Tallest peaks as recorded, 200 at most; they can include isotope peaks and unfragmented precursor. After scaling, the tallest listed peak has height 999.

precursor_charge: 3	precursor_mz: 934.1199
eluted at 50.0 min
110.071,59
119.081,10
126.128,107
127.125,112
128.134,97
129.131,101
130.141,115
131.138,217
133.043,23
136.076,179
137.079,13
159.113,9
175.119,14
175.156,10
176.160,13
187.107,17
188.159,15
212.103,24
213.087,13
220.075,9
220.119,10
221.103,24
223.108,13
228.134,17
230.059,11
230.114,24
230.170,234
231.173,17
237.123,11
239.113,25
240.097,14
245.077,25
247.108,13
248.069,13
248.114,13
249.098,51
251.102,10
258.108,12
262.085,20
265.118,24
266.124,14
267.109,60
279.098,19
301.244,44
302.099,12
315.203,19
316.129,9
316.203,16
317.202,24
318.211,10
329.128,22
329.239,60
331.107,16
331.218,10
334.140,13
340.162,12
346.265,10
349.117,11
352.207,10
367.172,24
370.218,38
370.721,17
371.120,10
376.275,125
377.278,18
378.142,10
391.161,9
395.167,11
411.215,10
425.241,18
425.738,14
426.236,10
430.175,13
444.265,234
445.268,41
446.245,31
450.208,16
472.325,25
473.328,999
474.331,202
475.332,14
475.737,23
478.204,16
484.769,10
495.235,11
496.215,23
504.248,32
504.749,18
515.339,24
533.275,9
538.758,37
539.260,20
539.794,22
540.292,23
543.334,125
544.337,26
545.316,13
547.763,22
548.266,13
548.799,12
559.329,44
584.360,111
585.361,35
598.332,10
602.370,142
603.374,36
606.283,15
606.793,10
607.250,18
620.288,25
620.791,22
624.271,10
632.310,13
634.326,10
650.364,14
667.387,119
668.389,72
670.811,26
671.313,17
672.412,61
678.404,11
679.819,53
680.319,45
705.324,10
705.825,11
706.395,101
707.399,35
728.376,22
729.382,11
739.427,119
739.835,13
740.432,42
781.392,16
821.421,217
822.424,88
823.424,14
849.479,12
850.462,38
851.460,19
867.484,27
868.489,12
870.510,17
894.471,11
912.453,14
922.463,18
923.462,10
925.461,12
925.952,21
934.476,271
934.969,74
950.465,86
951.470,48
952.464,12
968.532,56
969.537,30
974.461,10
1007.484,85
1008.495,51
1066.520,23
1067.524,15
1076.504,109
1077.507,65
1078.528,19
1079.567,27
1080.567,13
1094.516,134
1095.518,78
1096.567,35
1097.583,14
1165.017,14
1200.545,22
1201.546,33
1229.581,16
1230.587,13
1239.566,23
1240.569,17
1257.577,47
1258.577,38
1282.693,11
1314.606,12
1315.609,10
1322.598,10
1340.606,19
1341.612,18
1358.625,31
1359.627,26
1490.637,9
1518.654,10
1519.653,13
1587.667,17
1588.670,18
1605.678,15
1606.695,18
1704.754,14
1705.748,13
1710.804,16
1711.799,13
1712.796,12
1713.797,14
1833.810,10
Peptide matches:
- [TMT6plex]-VDVYDEGSYTC[Carbamidomethyl]SVQTQHEPK[TMT6plex] (high, 99%)
Mods: a TMT 6/10/11-plex tag on the N-terminus, carbamidomethylation on C11 and a TMT 6/10/11-plex tag on K20; Elemental formula: C115[13C]8H188N28[15N]2O42S; Monoisotopic mass: 2799.3427 Da; Precursor mass error: -1.7 ppm; Backbone bonds with an ion: 19 of 19; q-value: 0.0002
Peak identities: 376.275 -> y1; 473.328 -> y2; 602.370 -> y3; 739.427 -> y4; 370.218 -> y4++; 867.484 -> y5; 968.532 -> y6; 484.769 -> y6++; 548.799 -> y7++; 598.332 -> y8++; 1282.693 -> y9; 925.952 -> y14++; 329.239 -> b1; 444.265 -> b2; 543.334 -> b3; 706.395 -> b4; 821.421 -> b5; 950.465 -> b6; 1007.484 -> b7; 1094.516 -> b8; 1257.577 -> b9; 1358.625 -> b10; 1518.654 -> b11; 1605.678 -> b12; 1704.754 -> b13; 584.360 -> y3-H2O; 849.479 -> y5-H2O; 850.462 -> y5-NH3; 425.241 -> y5-H2O++; 1079.567 -> y7-NH3; 539.794 -> y7-H2O++; 540.292 -> y7-NH3++; 1076.504 -> b8-H2O; 1239.566 -> b9-H2O; 1340.606 -> b10-H2O; 1587.667 -> b12-H2O; 301.244 -> a1; 515.339 -> a3; 678.404 -> a4; 922.463 -> a6; 1066.520 -> a8; 1229.581 -> a9; 159.113 -> int(SV-CO); 187.107 -> int(SV); 212.103 -> int(QT-H2O); 220.075 -> int(C[Carbamidomethyl]S-CO); 223.108 -> int(SY-CO); 228.134 -> int(VQ); 230.059 -> int(C[Carbamidomethyl]S-H2O); 230.114 -> int(QT); 237.123 -> int(YT-CO); 239.113 -> int(HE-CO); 245.077 -> int(DE); 247.108 -> int(YT-H2O); 248.069 -> int(C[Carbamidomethyl]S); 249.098 -> int(HE-H2O); 251.102 -> int(SY); 262.085 -> int(TC[Carbamidomethyl]); 265.118 -> int(YT); 266.124 -> int(QH); 267.109 -> int(HE); 279.098 -> int(YD); 302.099 -> int(DEG); 331.107 -> int(TC[Carbamidomethyl]S-H2O); 349.117 -> int(TC[Carbamidomethyl]S); 367.172 -> int(TQH); 395.167 -> int(QHE); 496.215 -> int(TQHE); 110.071 -> Imm-H; 133.043 -> Imm-C(cam); 136.076 -> Imm-Y; 230.170 -> tag ion; 126.128 -> reporter; 127.125 -> reporter; 128.134 -> reporter; 129.131 -> reporter; 130.141 -> reporter; 131.138 -> reporter; 137.079 -> Imm-Y 13C; 231.173 -> tag ion 13C; 370.721 -> y4++ 13C; 377.278 -> y1 13C; 445.268 -> b2 13C; 474.331 -> y2 13C; 475.332 -> y2 13C2; 544.337 -> b3 13C; 585.361 -> y3-H2O 13C; 603.374 -> y3 13C; 707.399 -> b4 13C; 740.432 -> y4 13C; 822.424 -> b5 13C; 823.424 -> b5 13C2; 851.460 -> y5-NH3 13C; 868.489 -> y5 13C; 923.462 -> a6 13C; 951.470 -> b6 13C; 969.537 -> y6 13C; 1008.495 -> b7 13C; 1067.524 -> a8 13C; 1077.507 -> b8-H2O 13C; 1080.567 -> y7-NH3 13C; 1095.518 -> b8 13C; 1230.587 -> a9 13C; 1240.569 -> b9-H2O 13C; 1258.577 -> b9 13C; 1341.612 -> b10-H2O 13C; 1359.627 -> b10 13C; 1519.653 -> b11 13C; 1588.670 -> b12-H2O 13C; 1606.695 -> b12 13C; 1705.748 -> b13 13C

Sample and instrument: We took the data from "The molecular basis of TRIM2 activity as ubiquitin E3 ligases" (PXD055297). Species in the dataset: Homo sapiens and Mus musculus. Experimental condition: method: TMT isobaric labelling, high pH reversed-phase fractionation, nanoLC-MS/MS DDA; fraction: fraction 7. Protein digestion was performed with trypsin. Which fragmentation method? HCD.